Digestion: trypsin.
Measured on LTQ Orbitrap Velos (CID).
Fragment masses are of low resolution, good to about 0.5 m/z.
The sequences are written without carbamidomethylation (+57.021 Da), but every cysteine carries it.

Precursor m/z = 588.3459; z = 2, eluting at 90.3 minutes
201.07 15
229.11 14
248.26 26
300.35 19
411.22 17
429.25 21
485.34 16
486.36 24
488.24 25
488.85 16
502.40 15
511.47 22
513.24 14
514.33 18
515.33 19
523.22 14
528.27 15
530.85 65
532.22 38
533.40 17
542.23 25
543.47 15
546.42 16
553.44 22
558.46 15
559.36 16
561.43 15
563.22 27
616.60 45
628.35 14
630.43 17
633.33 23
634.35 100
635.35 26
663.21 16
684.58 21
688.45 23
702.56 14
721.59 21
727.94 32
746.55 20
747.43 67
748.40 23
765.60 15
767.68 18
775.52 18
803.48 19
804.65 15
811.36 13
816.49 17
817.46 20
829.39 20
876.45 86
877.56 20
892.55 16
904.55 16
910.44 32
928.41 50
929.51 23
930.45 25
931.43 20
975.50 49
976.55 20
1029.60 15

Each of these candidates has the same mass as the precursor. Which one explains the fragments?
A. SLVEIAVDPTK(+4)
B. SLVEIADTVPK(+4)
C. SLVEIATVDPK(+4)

Answer: B

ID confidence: 99%
Ions assigned: b2 at 201.07, y2 at 248.26, b4-H2O at 411.22, b4 at 429.25, y9++ at 488.24, b5 at 542.23, y5 at 563.22, y6 at 634.35, y6 isotope at 635.35, y7 at 747.43, y7 isotope at 748.40, b8-H2O at 811.36, b8 at 829.39, y8 at 876.45, y8 isotope at 877.56, b9-H2O at 910.44, b9 at 928.41, b9 isotope at 929.51, y9 at 975.50, y9 isotope at 976.55